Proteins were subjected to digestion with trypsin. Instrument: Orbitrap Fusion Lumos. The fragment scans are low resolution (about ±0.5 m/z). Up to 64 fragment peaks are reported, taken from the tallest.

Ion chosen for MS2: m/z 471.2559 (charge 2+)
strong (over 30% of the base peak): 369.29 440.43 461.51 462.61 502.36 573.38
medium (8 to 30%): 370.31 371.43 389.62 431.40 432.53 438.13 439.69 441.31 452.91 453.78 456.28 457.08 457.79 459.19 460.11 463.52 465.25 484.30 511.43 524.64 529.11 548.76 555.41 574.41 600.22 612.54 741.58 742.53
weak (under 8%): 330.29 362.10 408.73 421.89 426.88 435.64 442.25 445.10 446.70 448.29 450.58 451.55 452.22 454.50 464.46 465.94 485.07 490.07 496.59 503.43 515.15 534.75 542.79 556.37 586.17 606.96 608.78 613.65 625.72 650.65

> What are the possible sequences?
{"VTETAAPPR": "99%"}

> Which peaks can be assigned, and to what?
462.61: p-H2O++, 440.43: y4+, 369.29: y3+, 573.38: b6+, 502.36: b5+, 555.41: b6-H2O+, 371.43: y7++, 612.54: y6+, 741.58: y7+, 511.43: y5+, 484.30: b5-H2O+, 574.41: b6+ 13C, 370.31: y3+ 13C, 431.40: b4+, 441.31: y4+ 13C, 742.53: y7+ 13C, 556.37: b6-H2O+ 13C, 613.65: y6+ 13C, 503.43: b5+ 13C, 330.29: b3+

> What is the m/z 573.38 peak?
The peak at m/z 573.38 is b6+: the first 6 residues (VTETAA), charge 1+.

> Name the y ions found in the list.
y3, y4, y5, y6 and y7.

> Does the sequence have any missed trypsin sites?
Missed sites: 0.